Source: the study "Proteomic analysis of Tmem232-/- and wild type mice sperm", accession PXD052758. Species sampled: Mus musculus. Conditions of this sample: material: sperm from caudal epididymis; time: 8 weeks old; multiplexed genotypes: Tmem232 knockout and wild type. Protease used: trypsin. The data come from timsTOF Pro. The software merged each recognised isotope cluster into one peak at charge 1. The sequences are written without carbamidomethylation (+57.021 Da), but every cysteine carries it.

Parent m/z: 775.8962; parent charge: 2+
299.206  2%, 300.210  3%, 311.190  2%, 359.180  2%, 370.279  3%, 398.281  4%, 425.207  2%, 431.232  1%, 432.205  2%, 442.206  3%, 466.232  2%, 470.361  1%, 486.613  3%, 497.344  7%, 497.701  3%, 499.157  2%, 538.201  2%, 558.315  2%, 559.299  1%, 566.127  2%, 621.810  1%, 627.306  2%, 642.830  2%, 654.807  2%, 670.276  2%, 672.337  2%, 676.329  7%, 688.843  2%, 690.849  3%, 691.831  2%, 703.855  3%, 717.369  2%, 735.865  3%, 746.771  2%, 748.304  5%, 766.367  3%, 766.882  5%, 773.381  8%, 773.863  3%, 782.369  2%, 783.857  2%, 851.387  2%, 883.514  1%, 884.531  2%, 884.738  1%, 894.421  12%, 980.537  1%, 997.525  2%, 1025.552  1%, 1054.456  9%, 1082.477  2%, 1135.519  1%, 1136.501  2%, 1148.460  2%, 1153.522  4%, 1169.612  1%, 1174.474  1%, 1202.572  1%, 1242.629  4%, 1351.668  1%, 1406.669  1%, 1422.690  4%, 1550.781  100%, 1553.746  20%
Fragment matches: 1550.781: precursor, 894.421: y7, 1054.456: y8, 497.344: b5, 676.329: y11²⁺, 766.882: precursor-H2O²⁺, 1422.690: y12, 398.281: b4, 1153.522: y9, 370.279: a4, 299.206: b3, 1136.501: y9-NH3, 425.207: y3, 980.537: b9-NH3, 1135.519: y9-H2O, 1351.668: y11
Call: KAVVVCPKDEDYK, secure
Mods: only the fixed ones | Elemental formula: C68H111N17O22S | Precursor mass error: -2.1 ppm | Intensity explained: 58% | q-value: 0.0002 | Protein's organism: Mus musculus | Neutral mass: 1549.778 Da | Residues the ladder does not order: P7-E10, D11-K13